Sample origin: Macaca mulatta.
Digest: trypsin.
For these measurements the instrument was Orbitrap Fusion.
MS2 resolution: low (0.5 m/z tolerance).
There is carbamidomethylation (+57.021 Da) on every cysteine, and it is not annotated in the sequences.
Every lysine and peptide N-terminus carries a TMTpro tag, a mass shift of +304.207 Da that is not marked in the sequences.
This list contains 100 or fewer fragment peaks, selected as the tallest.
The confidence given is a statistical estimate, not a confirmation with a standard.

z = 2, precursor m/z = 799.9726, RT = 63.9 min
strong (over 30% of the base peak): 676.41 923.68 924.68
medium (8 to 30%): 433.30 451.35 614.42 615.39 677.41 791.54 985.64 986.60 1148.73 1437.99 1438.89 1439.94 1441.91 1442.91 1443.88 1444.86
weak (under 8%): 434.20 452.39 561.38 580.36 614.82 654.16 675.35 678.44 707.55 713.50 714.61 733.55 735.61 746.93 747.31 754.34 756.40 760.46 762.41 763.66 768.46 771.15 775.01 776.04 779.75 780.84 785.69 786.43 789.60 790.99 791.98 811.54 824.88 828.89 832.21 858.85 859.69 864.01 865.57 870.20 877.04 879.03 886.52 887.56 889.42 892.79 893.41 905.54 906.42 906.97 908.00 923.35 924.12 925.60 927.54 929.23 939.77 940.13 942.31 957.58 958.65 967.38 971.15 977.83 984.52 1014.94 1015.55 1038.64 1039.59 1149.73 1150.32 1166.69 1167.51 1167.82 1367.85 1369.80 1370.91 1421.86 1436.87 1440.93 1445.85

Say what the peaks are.
451.35 is y1, 614.42 is y2, 713.50 is y3, 923.68 is y5, 1038.64 is y6, 1166.69 is y7, 433.30 is b1, 561.38 is b2, 676.41 is b3, 886.52 is b5, 985.64 is b6, 957.58 is a6, 1148.73 is b7 or y7-H2O, 434.20 is b1 isotope, 452.39 is y1 isotope, 677.41 is b3 isotope, 714.61 is y3 isotope, 986.60 is b6 isotope, 1039.59 is y6 isotope, 1167.51 is y7 isotope

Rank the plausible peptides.
QQDPLVYK (98%)

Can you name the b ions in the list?
b1, b2, b3, b5 and b6.

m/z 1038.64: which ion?
The ion y6 accounts for m/z 1038.64: the last 6 residues (DPLVYK), charge 1+.

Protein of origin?
Long-chain-fatty-acid--CoA ligase ACSBG2 (ACSBG2, F6YKP9), residues 568 to 575; the same sequence is also encoded elsewhere (other genes: 1).